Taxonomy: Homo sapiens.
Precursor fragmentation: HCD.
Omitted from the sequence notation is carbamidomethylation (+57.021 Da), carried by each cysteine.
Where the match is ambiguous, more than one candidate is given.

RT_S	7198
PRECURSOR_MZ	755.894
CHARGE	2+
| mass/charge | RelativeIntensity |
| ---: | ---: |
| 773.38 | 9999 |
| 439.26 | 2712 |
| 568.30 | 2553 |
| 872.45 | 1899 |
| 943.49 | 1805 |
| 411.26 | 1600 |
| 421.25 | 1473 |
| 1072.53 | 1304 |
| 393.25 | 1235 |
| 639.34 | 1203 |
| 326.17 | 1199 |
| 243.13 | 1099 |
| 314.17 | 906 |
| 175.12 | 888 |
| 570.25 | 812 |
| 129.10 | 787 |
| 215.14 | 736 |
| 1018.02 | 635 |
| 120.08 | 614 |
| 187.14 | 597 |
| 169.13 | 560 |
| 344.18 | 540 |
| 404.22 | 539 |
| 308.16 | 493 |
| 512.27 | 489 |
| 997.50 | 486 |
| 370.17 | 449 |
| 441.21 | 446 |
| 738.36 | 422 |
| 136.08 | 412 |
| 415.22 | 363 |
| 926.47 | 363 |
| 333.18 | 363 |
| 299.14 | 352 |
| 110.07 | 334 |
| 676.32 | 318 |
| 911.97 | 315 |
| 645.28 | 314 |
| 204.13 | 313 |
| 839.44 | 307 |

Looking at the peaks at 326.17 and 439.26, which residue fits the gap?
Between the peaks lies a gap of 113.09, matching leucine or isoleucine (L/I), for which the residue mass is 113.08.

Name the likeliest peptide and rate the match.
  [Gln->pyro-Glu]-QLTIEAVPSNAAEGK 99%

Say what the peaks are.
y(1)-H2O = 129.10 | int LT-CO = 187.14 | y(2) = 204.13 | int LT = 215.14 | int IE = 243.13 | int PSN = 299.14 | b(3)-H2O = 308.16 | int IEA = 314.17 | b(3) = 326.17 | y(3) = 333.18 | int TIE = 344.18 | int PSNA = 370.17 | y(4) = 404.22 | a(4) = 411.26 | int TIEA = 415.22 | b(4)-H2O = 421.25 | b(4) = 439.26 | int PSNAA = 441.21 | b(5) = 568.30 | int PSNAAE = 570.25 | b(6) = 639.34 | y(7) = 676.32 | y(8) = 773.38 | y(9) = 872.45 | y(10)-NH3 = 926.47 | y(10) = 943.49 | y(11) = 1072.53